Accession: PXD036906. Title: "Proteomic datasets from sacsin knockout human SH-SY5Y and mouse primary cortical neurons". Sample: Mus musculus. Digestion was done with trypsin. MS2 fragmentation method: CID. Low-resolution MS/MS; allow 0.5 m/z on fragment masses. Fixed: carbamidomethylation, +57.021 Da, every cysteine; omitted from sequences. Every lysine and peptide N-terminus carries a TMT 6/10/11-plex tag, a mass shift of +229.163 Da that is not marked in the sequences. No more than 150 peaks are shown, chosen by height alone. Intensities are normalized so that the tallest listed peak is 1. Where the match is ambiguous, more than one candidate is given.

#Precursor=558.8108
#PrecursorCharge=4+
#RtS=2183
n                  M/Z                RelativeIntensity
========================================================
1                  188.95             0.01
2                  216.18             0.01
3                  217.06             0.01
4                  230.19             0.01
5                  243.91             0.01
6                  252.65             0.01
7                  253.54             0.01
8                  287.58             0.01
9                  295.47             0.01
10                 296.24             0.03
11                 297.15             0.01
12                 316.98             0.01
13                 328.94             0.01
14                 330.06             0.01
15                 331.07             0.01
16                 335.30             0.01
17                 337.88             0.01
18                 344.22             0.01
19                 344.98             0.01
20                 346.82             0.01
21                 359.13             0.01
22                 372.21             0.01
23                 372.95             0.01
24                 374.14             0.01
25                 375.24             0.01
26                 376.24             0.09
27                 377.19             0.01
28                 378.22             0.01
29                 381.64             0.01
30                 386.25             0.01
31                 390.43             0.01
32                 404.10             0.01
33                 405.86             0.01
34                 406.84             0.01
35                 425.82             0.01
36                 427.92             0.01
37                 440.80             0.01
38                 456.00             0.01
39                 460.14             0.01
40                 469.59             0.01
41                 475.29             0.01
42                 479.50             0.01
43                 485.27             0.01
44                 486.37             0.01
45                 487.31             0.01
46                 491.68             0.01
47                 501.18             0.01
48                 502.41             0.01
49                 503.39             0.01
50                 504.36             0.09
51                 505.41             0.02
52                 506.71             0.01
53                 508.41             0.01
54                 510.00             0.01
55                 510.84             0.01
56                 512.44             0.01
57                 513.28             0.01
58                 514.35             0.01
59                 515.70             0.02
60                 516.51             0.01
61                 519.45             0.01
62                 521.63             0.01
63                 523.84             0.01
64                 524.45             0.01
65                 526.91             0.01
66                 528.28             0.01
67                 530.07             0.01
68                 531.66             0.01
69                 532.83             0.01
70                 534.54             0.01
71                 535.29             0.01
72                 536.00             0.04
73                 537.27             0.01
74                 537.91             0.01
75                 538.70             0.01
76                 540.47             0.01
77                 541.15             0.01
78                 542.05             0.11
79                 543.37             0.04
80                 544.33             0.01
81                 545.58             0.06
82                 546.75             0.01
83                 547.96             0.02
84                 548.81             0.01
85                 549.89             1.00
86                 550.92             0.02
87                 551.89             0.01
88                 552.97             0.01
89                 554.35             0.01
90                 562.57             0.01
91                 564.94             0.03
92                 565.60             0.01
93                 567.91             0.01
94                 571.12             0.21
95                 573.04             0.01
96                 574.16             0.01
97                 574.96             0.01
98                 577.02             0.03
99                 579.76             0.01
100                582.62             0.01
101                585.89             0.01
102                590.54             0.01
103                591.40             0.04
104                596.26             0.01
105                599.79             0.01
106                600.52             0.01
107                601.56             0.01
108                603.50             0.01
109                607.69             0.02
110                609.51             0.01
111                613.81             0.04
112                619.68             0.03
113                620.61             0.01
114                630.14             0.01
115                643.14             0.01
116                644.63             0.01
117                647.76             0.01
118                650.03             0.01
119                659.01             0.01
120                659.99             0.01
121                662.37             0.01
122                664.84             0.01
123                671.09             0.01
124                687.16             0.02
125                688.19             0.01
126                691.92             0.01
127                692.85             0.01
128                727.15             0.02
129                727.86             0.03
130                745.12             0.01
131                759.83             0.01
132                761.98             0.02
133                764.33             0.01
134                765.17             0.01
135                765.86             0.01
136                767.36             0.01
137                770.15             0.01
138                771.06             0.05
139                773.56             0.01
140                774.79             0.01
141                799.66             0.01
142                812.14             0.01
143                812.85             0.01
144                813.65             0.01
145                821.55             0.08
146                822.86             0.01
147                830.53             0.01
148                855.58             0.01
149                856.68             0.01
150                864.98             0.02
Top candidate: SIGSLPEREPSASTSQK 90%
PTMs: only the fixed ones
Chemical formula: C89[13C]8H164N24[15N]2O33
Theoretical neutral mass: 2231.2163 Da
Precursor mass error: -1.0 ppm
Cleavages seen: 4 of 16
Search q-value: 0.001
Source protein: G protein-regulated inducer of neurite outgrowth 1 (Gprin1, Q3UNH4)
Species: Mus musculus
Fragment ions:
| m/z | ion |
|---|---|
| 296.24 | y3++ |
| 376.24 | y1 |
| 377.19 | y1 isotope |
| 504.36 | y2 |
| 505.41 | y2 isotope |
| 591.40 | y3 |
| 771.06 | b13++ |